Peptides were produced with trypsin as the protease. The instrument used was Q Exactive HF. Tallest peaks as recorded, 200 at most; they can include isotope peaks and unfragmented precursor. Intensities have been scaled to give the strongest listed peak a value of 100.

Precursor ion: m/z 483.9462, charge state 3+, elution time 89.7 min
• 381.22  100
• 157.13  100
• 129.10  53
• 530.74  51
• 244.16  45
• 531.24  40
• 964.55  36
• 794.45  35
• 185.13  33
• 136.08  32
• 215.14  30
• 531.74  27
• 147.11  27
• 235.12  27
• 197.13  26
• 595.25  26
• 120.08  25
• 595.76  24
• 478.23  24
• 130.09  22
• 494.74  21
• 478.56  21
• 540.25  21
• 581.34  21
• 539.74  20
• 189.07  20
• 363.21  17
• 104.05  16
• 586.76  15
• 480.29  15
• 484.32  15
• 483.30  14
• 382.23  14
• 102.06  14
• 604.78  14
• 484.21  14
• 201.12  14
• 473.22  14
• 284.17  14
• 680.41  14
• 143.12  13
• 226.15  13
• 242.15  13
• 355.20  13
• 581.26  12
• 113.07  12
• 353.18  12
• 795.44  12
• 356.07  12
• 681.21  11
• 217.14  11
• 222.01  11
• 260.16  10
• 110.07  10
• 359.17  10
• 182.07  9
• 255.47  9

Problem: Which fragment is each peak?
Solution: immonium M at 104.05, immonium H at 110.07, y1-H2O at 129.10, y1-NH3 at 130.09, y1 at 147.11, a2 at 157.13, b2 at 185.13, b3 at 242.15, y2 at 284.17, GMIG internal at 359.17, y3-H2O at 363.21, y3 at 381.22, y3 isotope at 382.23, y4 at 480.29, y5 at 581.34, y6 at 680.41, y7 at 794.45, y9 at 964.55

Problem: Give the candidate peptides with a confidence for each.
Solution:
1) ALGMIGINVTVPHK (99%)